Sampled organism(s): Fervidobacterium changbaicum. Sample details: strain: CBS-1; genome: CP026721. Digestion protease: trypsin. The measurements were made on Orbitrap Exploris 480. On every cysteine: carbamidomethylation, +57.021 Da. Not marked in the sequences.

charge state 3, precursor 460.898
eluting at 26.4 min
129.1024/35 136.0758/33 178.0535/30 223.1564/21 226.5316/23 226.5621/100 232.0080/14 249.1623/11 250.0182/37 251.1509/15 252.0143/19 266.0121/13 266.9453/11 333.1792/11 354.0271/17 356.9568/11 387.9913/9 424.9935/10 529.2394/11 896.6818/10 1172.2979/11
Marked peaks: {"y3": 333.1792, "b2": 251.1509, "b4": 529.2394, "y1-H2O": 129.1024, "a2": 223.1564, "imm. Y": 136.0758}
Possible sequences: {"HIYDYDIKEGK": "90%"}
Modified residues: none
Calculated monoisotopic mass: 1379.6721 Da
Matched intensity: 28%
Bonds covered: 3 of 10